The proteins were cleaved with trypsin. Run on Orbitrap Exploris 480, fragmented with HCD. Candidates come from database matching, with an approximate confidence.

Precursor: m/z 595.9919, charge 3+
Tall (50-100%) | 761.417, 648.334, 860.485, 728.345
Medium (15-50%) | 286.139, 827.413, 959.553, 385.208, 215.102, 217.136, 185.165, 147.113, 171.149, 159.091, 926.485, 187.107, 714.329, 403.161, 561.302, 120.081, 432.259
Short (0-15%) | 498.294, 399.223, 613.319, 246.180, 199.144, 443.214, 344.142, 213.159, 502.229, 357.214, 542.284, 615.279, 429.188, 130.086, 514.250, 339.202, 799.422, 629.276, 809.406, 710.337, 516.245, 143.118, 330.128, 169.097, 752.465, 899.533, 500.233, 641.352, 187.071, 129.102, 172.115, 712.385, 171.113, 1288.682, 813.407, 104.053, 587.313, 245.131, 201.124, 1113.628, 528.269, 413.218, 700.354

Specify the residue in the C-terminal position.
K, that is, lysine.

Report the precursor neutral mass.
Applying (m/z − 1.00728) × 3 yields 1784.954 Da.

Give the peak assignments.
147.113 (y1) | 246.180 (y2) | 432.259 (y3) | 561.302 (y4) | 648.334 (y5) | 761.417 (y6) | 860.485 (y7) | 959.553 (y8) | 1288.682 (y11) | 215.102 (b2) | 286.139 (b3) | 385.208 (b4) | 498.294 (b5) | 613.319 (b6) | 728.345 (b7) | 827.413 (b8) | 926.485 (b9) | 129.102 (y1-H2O) | 130.086 (y1-NH3) | 710.337 (b7-H2O) | 809.406 (b8-H2O) | 187.107 (a2) | 357.214 (a4) | 700.354 (a7) | 799.422 (a8) | 143.118 (internal AV-CO) | 171.113 (internal AV) | 171.149 (internal VV-CO) | 185.165 (internal VI-CO) | 187.071 (internal DA) | 199.144 (internal VV) | 201.124 (internal LS) | 213.159 (internal VI) | 330.128 (internal DDV) | 344.142 (internal IDD) | 399.223 (internal DAVI) | 403.161 (internal SEW) | 443.214 (internal VIDD) | 502.229 (internal SEWV) | 516.245 (internal LSEW) | 159.091 (imm(W))

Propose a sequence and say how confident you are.
VDAVIDDVVVLSEWVK
How sure: 0.99

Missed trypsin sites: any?
Count: 0.

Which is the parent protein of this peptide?
Solute-binding component of ABC transporter (RL2753, Q1MFN2, Rhizobium johnstonii), residues 176 to 191 (not unique: other genes encoding it, 14).